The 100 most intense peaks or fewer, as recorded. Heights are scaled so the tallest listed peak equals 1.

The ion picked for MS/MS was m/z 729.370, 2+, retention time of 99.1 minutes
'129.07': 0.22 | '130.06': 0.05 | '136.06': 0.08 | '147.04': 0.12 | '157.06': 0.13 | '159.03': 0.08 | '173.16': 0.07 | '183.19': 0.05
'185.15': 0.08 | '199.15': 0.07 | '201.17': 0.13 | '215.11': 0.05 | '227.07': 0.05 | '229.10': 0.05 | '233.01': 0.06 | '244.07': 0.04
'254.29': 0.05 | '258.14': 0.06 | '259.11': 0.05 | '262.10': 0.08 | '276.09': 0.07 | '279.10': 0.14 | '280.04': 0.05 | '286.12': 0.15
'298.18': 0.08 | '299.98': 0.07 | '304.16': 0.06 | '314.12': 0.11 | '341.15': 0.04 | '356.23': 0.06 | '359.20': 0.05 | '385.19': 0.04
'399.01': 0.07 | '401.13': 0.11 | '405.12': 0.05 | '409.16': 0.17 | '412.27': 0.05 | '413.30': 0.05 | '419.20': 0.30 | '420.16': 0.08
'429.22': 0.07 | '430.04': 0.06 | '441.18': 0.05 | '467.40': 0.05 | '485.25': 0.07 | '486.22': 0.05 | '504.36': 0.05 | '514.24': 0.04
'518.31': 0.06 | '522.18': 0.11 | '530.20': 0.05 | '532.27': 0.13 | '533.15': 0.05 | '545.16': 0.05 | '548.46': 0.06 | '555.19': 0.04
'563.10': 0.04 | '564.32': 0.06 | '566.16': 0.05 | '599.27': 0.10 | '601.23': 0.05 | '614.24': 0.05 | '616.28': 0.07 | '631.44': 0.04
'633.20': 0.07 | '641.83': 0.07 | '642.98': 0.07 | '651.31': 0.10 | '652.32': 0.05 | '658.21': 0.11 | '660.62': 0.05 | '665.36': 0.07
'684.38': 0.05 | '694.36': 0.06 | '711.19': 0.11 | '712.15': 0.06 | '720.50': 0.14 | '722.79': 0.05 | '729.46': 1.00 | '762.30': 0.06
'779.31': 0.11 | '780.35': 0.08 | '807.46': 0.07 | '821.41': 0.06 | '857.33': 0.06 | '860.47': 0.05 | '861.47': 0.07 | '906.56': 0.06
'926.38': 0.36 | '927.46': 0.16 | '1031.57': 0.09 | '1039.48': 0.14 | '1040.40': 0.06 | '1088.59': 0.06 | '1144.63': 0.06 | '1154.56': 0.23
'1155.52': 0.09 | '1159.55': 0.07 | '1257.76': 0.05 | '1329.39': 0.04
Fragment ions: 147.04 y1; 262.10 y2; 409.16 y3; 522.18 y4; 651.31 y5; 779.31 y6; 926.38 y7; 1039.48 y8; 1154.56 y9; 641.83 y10^2; 304.16 b2; 419.20 b3; 532.27 b4; 807.46 b6; 129.07 y1-H2O; 244.07 y2-H2O; 762.30 y6-NH3; 286.12 b2-H2O; 401.13 b3-H2O; 514.24 b4-H2O; 276.09 a2; 720.50 precursor-H2O^2; 420.16 b3+i; 533.15 b4+i; 652.32 y5+i; 927.46 y7+i; 1040.40 y8+i; 1155.52 y9+i
Peptide: [Formyl]-FKDIFQEIFDK
Confidence: 90%
PTMs: formylation on the N-terminus
Formula: C70H100N14O20
Theoretical neutral mass: 1456.7238 Da
Matched intensity: 38%
Bonds covered: 10 of 10
Organism: Homo sapiens

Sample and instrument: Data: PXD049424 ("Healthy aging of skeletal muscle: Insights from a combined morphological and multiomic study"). This one is from Homo sapiens. Cryosections lysed in SDS buffer with sonication, reduced (TCEP), alkylated (IAA), S-Trap trypsin digestion; nano-LC C18 120 min gradient, DIA acquisition on Orbitrap with iRT standards; MaxQuant library-based LFQ. The proteins had been digested by trypsin. Instrument: Orbitrap Fusion Lumos; fragmentation: HCD. Fragment masses are of low resolution, good to about 0.5 m/z.